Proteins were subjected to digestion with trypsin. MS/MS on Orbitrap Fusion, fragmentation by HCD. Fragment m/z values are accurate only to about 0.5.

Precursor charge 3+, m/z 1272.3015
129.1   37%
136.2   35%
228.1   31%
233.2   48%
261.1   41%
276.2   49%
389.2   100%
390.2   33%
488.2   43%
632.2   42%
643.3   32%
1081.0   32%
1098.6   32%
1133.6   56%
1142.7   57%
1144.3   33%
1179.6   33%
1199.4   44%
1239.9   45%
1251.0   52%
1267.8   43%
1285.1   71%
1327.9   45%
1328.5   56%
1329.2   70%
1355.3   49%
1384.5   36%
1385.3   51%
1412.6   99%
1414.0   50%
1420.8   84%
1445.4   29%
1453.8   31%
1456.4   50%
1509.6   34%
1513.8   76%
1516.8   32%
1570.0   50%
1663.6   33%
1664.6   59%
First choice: LFQVSTLDAALSGN[Deamidated]LSGVEGFTTQEDQEMLSRIEK, leaning, 70%; else LFQVSTLDAALSGNLSGVEGFTTQ[Deamidated]EDQEMLSRIEK, doubtful, 5%
The fragments leave the site open.
Labelled peaks (first sequence): 129.1 -> y1-18; 233.2 -> a2; 261.1 -> b2; 276.2 -> y2; 389.2 -> y3 or b3; 488.2 -> b4; 632.2 -> y5; 1081.0 -> y30^3; 1133.6 -> y9; 1142.7 -> y20^2; 1199.4 -> y21^2; 1285.1 -> y23^2; 1328.5 -> y24^2; 1385.3 -> y25^2; 1420.8 -> y26^2; 1456.4 -> y27^2; 1513.8 -> y28^2; 1570.0 -> y29^2; 1664.6 -> y31^2